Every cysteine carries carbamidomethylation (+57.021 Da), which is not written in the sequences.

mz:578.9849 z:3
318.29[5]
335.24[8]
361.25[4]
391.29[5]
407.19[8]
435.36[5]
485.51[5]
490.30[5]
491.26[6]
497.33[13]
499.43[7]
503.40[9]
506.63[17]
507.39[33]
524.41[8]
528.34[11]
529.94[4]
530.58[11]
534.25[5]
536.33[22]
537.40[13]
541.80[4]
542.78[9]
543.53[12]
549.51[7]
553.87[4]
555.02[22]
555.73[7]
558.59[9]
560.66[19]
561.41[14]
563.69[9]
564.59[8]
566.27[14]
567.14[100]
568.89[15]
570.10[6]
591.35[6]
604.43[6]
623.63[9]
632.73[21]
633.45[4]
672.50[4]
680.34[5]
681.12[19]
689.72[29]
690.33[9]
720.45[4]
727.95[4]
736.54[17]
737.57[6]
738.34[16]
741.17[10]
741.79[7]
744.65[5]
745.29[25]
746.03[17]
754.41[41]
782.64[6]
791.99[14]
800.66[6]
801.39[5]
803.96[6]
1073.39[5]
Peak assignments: y3 +HTK[Label:13C(6)] 391.29 | y4 +V 490.30 | y5 +T 591.35 | y6 +F 738.34 | y10 2+ 604.43 | y11 2+ +G 632.73 | y12 2+ +N 689.72 | y13 2+ +E 754.41 | y13 3+ 503.40 | y14 2+ +V 803.96 | b10 2+ 499.43 | b12 2+ +FT 623.63 | b15 2+ +VHT 791.99 | y6-H2O 720.45
ID: AGVENGK[Label:13C(6)]PTHFTVHTK[Label:13C(6)] 0.99
Modifications: a heavy SILAC label on K7 and a heavy SILAC label on K16
Chemical formula: C64[13C]12H119N23O23
Bond coverage: 10 of 15
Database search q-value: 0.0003
Protein: Filamin-B (Flnb, Q80X90)
Position in protein: 858-873
Species: Mus musculus
Measured neutral mass: 1733.933 Da
Order taken from the database: A1-G2, K7-H10, H14-T15

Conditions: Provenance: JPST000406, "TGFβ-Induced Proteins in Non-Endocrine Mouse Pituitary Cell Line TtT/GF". The sample analysed here came from Mus musculus. Sample details: strain: TtT/GF; material: cultured cells; silac mix: vehicle (light) and SB431542 TGFβ receptor I inhibitor (heavy); fraction: fraction 23. For digestion, trypsin was used. Instrument for these spectra: LTQ Orbitrap. Fragment masses are of low resolution, good to about 0.5 m/z.